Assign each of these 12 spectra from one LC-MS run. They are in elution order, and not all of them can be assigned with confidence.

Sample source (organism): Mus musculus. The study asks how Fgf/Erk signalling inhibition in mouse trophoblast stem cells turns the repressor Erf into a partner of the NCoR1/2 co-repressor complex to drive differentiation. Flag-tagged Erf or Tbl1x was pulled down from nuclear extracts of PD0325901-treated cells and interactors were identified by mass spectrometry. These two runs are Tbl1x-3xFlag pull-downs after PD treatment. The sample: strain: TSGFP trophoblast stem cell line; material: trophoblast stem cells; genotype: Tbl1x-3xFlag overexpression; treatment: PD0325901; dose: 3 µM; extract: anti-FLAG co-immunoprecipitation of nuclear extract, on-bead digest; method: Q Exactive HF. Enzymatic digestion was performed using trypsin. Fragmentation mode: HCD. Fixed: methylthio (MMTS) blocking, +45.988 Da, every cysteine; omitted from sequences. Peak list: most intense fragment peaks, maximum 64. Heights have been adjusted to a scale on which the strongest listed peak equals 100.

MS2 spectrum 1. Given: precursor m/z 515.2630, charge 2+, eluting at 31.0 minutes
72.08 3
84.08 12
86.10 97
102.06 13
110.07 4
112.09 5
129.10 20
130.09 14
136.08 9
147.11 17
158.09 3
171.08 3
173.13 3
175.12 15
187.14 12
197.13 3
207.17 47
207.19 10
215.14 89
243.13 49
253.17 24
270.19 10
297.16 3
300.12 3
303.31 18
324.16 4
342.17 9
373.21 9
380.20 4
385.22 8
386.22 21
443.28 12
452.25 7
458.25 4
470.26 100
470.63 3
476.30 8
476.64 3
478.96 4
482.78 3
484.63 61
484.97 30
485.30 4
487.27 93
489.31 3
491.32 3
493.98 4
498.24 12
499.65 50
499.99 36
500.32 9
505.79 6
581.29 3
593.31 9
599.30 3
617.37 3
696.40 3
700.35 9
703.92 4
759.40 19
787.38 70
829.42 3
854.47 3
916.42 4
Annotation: y1 = 147.11, y3 = 373.21, y4 = 470.26, y5 = 599.30, y6 = 700.35, y7 = 787.38, y8 = 916.42, b2 = 243.13, y1-H2O = 129.10, y1-NH3 = 130.09, y4-H2O = 452.25, y5-H2O = 581.29, y6-NH3 2+ = 342.17, a2 = 215.14, internal-EPP = 324.16, imm(K-NH3) = 84.08, imm(L/I) = 86.10, imm(E) = 102.06
Candidate: LESTEPPEK, highly likely
Matched intensity: 47% | Bonds covered: 7 of 8 | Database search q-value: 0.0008 | Neutral mass: 1028.511 Da

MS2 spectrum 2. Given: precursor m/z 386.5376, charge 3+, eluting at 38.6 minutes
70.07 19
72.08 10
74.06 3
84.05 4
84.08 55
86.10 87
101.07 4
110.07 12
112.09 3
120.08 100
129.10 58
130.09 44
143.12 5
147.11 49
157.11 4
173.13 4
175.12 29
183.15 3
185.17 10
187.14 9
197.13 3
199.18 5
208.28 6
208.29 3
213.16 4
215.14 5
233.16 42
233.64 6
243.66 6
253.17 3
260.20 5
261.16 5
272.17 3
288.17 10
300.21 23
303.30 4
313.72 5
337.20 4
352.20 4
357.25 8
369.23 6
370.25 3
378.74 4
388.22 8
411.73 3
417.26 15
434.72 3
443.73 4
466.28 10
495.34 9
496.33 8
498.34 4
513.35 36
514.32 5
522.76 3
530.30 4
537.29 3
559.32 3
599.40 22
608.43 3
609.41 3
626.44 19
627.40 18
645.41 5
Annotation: y1 = 147.11, y1 2+ = 74.06, y4 = 388.22, y8 2+ = 443.73, y10 2+ = 522.76, y1-H2O = 129.10, y1-NH3 = 130.09, y8-CH4SO 2+ = 411.73, y8-H2O 2+ = 434.72, a2 = 173.13, imm(P) = 70.07, imm(K-NH3) = 84.08, imm(L/I) = 86.10, imm(H) = 110.07
Candidate: LSAHTM[Oxidation]LPGSK, highly likely
Matched intensity: 41% | Bonds covered: 4 of 10 | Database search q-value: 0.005 | Neutral mass: 1156.591 Da

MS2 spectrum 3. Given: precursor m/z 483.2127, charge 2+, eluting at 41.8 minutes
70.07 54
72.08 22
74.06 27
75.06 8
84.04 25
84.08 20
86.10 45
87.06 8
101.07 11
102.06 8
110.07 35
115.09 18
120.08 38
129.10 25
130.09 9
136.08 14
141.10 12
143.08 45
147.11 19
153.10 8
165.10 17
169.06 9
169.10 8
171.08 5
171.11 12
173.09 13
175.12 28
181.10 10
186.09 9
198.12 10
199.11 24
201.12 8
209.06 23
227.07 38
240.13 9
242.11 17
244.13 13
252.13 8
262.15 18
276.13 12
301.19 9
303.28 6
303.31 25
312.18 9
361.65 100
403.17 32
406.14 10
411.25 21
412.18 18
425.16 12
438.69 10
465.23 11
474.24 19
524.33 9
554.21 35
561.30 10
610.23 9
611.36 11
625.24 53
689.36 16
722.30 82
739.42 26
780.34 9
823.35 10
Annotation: y1 = 175.12, y3 = 425.16, y4 = 554.21, y5 = 625.24, y6 = 722.30, y6 2+ = 361.65, y7 = 823.35, y7 2+ = 412.18, b2 = 143.08, b3 = 244.13, y7-H2O 2+ = 403.17, y8-H2O 2+ = 438.69, a2 = 115.09, imm(P) = 70.07, imm(T) = 74.06, imm(E-H2O) = 84.04, imm(E) = 102.06
Candidate: AATPAETCR, almost certain
Matched intensity: 44% | Bonds covered: 6 of 8 | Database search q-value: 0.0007 | Neutral mass: 964.411 Da

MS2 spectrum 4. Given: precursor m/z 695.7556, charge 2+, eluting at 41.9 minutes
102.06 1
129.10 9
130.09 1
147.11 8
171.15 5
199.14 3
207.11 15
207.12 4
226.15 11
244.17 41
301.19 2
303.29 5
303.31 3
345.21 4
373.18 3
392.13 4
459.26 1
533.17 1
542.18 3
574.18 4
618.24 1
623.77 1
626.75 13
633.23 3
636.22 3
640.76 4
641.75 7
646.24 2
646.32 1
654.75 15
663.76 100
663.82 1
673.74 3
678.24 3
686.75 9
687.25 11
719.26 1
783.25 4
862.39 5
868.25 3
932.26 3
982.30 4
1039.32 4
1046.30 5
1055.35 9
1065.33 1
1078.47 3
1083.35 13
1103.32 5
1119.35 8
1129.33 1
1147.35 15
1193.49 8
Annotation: y1 = 147.11, y2 = 244.17, y3 = 345.21, y4 = 459.26, b3 = 373.18, b5 = 636.22, b6 = 783.25, b6 2+ = 392.13, b7 = 932.26, b8 = 1046.30, b9 = 1147.35, b9 2+ = 574.18, y1-H2O = 129.10, y1-NH3 = 130.09, y2-H2O = 226.15, b6-CH4SO = 719.26, b7-CH4SO = 868.25, b8-CH4SO = 982.30, b9-CH4SO = 1083.35, b9-H2O = 1129.33, a9 = 1119.35, p-CH4SO 2+ = 663.76, p-H2O 2+ = 686.75, p-NH3 2+ = 687.25, imm(E) = 102.06
Candidate: RSECNM[Oxidation]CNTPK, almost certain
Matched intensity: 67% | Bonds covered: 7 of 10 | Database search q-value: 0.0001 | Neutral mass: 1389.497 Da

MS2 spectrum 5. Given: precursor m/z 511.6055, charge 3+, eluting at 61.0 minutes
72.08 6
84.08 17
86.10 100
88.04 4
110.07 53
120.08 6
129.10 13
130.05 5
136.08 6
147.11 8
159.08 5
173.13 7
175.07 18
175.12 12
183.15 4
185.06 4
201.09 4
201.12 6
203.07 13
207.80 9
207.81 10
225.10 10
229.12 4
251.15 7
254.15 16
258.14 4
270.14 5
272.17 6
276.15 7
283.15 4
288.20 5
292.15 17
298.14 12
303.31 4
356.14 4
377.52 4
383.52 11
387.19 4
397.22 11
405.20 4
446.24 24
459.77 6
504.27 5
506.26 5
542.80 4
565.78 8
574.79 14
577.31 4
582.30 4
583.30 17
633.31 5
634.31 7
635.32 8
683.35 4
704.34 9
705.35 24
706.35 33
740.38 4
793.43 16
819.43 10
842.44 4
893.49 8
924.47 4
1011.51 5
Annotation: y1 = 175.12, y2 = 272.17, y4 = 446.24, y5 = 583.30, y5 2+ = 292.15, y7 = 793.43, y7 2+ = 397.22, y8 = 924.47, y9 = 1011.51, y9 2+ = 506.26, y10 2+ = 574.79, b2 = 159.08, b7 = 740.38, y5-H2O 2+ = 283.15, y10-H2O 2+ = 565.78, b3-H2O = 254.15, internal-SL-CO = 173.13, internal-SS = 175.07, internal-SL = 201.12, internal-HS = 225.10, internal-LH = 251.15, internal-HSM = 356.14, imm(L/I) = 86.10, imm(H) = 110.07
Candidate: ASLLHSMPLHSSPR, almost certain
Matched intensity: 55% | Bonds covered: 9 of 13 | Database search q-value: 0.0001 | Neutral mass: 1531.795 Da

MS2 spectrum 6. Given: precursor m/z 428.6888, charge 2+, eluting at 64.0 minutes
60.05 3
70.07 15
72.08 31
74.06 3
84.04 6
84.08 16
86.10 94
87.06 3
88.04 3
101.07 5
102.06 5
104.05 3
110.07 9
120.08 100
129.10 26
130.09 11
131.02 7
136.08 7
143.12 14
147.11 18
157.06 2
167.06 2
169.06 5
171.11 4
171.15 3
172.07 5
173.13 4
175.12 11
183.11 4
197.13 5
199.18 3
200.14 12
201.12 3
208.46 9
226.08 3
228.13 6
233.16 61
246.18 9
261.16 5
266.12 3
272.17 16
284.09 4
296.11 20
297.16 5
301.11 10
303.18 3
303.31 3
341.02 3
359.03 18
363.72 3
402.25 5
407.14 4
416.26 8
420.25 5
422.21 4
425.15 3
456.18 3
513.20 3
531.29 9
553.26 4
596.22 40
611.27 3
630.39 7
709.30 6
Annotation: y1 = 147.11, y2 = 296.11, y3 = 425.15, y5 = 596.22, y6 = 709.30, b2 = 261.16, y1-H2O = 129.10, y1-NH3 = 130.09, y3-H2O = 407.14, a2 = 233.16, internal-IG-CO = 143.12, internal-IG = 171.11, internal-GN = 172.07, internal-GNE = 301.11, imm(E-H2O) = 84.04, imm(K-NH3) = 84.08, imm(L/I) = 86.10, imm(N) = 87.06, imm(E) = 102.06, imm(F) = 120.08
Candidate: FIGNECK, highly likely
Matched intensity: 62% | Bonds covered: 5 of 6 | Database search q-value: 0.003 | Neutral mass: 855.363 Da

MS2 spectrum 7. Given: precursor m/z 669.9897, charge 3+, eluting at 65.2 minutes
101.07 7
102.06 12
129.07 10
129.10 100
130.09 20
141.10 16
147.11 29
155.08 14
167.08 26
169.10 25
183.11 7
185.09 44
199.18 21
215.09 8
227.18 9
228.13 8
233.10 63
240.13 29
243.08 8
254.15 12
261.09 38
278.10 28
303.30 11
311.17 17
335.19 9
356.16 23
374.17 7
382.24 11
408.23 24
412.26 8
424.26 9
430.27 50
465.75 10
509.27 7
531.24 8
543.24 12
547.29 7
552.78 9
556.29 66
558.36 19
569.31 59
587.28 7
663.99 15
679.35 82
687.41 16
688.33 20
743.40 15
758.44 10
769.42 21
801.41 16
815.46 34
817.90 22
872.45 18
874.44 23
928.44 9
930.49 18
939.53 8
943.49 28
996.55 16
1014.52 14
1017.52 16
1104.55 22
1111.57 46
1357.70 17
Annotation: y1 = 147.11, y4 = 430.27, y5 = 558.36, y6 = 687.41, y7 = 758.44, y8 = 815.46, y8 2+ = 408.23, y9 = 930.49, y9 2+ = 465.75, y10 = 1017.52, y10 2+ = 509.27, y11 = 1104.55, y11 2+ = 552.78, y14 = 1357.70, y14 2+ = 679.35, y15 2+ = 743.40, y16 2+ = 817.90, y17 2+ = 874.44, b2 = 261.09, b3 = 374.17, y1-H2O = 129.10, y1-NH3 = 130.09, y4-H2O = 412.26, b2-H2O = 243.08, b3-H2O = 356.16, a1 = 102.06, a2 = 233.10, p-H2O 3+ = 663.99, internal-GA-CO = 101.07, internal-GA = 129.07, internal-PG = 155.08, internal-PS-H2O = 167.08, internal-PS = 185.09, internal-PGV = 254.15, internal-CK = 278.10, internal-KPGV = 382.24, internal-PGVSSD = 543.24
Candidate: EMLCKPGVSSDGAEKPSVK, almost certain
Matched intensity: 63% | Bonds covered: 13 of 18 | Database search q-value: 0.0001 | Neutral mass: 2006.947 Da

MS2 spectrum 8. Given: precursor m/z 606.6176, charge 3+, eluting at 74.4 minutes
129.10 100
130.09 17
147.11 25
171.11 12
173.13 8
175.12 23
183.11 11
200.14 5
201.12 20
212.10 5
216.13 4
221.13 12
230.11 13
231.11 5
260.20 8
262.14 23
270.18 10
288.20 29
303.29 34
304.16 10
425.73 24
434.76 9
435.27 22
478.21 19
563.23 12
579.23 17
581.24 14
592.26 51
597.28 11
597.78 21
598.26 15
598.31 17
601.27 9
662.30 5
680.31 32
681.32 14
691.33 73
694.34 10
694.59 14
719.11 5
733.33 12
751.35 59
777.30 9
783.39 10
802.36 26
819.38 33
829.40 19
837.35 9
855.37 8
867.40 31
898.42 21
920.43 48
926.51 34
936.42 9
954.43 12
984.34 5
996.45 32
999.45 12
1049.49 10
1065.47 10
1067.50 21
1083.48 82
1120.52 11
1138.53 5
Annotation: y1 = 147.11, y2 = 262.14, y4 = 478.21, y5 = 592.26, y6 = 691.33, y7 = 819.38, y8 = 920.43, y9 = 1067.50, y10 = 1138.53, b5 = 581.24, b6 = 680.31, b7 = 751.35, b8 = 898.42, b9 = 999.45, y1-H2O = 129.10, y1-NH3 = 130.09, y7-NH3 = 802.36, y9-H2O = 1049.49, y10-H2O = 1120.52, b5-H2O = 563.23, b6-H2O = 662.30, b7-H2O = 733.33, internal-VA = 171.11, internal-TV-CO = 173.13, internal-TV-H2O = 183.11, internal-TV = 201.12, internal-TQ-H2O = 212.10, internal-TQ = 230.11
Candidate: KTCTTVAFTQVNSEDK, almost certain
Matched intensity: 54% | Bonds covered: 10 of 15 | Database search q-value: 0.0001 | Neutral mass: 1816.831 Da

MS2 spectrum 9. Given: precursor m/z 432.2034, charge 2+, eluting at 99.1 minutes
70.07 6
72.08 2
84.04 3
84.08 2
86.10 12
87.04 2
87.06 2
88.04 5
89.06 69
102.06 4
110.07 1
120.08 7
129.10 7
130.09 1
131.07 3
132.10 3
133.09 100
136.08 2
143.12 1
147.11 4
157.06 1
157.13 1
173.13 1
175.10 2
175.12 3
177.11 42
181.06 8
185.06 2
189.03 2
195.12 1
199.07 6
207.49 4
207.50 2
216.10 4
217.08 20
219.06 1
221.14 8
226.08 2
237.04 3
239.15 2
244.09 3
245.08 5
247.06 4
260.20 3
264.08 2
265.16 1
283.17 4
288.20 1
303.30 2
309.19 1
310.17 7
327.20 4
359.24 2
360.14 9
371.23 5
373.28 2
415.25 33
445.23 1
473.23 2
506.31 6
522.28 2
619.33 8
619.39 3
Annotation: y1 = 147.11, y2 = 260.20, y3 = 373.28, y4 = 522.28, y5 = 619.33, y5 2+ = 310.17, b2 = 245.08, y1-H2O = 129.10, y1-NH3 = 130.09, a1 = 88.04, a2 = 217.08, imm(P) = 70.07, imm(E-H2O) = 84.04, imm(K-NH3) = 84.08, imm(L/I) = 86.10, imm(E) = 102.06
Candidate: DEPCLLK, highly likely
Matched intensity: 20% | Bonds covered: 5 of 6 | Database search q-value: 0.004 | Neutral mass: 862.392 Da

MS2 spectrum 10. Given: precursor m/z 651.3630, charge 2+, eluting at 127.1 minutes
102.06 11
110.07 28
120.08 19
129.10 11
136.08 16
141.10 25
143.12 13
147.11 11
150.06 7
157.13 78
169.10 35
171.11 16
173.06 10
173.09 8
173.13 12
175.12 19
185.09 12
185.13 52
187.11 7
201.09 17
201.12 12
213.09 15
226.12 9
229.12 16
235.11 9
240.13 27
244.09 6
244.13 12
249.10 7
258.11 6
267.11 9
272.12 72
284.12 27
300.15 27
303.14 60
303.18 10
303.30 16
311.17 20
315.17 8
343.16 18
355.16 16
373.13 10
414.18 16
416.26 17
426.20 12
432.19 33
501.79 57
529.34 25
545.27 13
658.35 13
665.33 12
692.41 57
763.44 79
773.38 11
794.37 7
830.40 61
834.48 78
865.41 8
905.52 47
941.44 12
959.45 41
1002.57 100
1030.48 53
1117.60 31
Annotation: y1 = 175.12, y2 = 303.18, y3 = 416.26, y4 = 529.34, y5 = 692.41, y6 = 763.44, y7 = 834.48, y8 = 905.52, y9 = 1002.57, y9 2+ = 501.79, y10 = 1117.60, b2 = 185.13, b3 = 300.15, b8 = 773.38, a2 = 157.13, internal-PA-CO = 141.10, internal-PA = 169.10, internal-DP-CO = 185.09, internal-LD-CO = 201.12, internal-DP = 213.09, internal-LD = 229.12, internal-AY = 235.11, internal-PAA = 240.13, internal-DPA = 284.12, internal-PAAA = 311.17, internal-DPAA = 355.16, imm(Y) = 136.08
Candidate: ALDPAAAYLLQR, almost certain
Matched intensity: 57% | Bonds covered: 10 of 11 | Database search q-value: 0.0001 | Neutral mass: 1300.711 Da

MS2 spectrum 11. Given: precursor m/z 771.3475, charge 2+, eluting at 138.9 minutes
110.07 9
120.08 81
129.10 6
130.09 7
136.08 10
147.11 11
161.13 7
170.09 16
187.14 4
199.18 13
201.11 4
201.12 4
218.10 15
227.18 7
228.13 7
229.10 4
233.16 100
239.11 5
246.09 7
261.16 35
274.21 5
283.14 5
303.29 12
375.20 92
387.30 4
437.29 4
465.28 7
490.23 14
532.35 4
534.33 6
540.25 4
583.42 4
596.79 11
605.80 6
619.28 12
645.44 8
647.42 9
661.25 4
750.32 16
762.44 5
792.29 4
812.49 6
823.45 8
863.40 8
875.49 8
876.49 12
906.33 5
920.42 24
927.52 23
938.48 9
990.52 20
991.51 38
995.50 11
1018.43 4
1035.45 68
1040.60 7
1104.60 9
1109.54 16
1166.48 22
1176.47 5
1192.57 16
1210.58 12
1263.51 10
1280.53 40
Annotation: y1 = 147.11, y4 = 490.23, b2 = 261.16, b3 = 375.20, y1-H2O = 129.10, y1-NH3 = 130.09, y9-H2O = 1018.43, y11-H2O = 1263.51, a2 = 233.16, imm(F) = 120.08
Candidate: FINMNGLM[Oxidation]DDPMK, about even / FINM[Oxidation]NGLMDDPMK, less likely
Neutral mass: 1540.680 Da

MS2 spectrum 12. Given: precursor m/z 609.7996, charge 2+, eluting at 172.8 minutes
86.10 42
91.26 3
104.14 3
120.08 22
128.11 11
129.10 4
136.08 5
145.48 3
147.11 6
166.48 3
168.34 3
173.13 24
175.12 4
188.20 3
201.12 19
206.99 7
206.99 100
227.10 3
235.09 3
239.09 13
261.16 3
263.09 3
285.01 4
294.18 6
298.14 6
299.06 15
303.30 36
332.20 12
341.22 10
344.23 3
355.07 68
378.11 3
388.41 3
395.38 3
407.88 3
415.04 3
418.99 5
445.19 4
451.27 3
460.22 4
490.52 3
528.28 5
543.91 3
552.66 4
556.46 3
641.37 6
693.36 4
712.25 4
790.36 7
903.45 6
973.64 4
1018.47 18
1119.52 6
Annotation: y1 = 147.11, y2 = 294.18, y4 = 528.28, y5 = 641.37, y6 = 790.36, y7 = 903.45, y8 = 1018.47, y9 = 1119.52, b2 = 201.12, y1-H2O = 129.10, b3-H2O = 298.14, a2 = 173.13, internal-DLC = 378.11, imm(L/I) = 86.10, imm(F) = 120.08
Candidate: VTDLCLSFFK, almost certain
Matched intensity: 32% | Bonds covered: 8 of 9 | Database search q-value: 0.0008 | Neutral mass: 1217.585 Da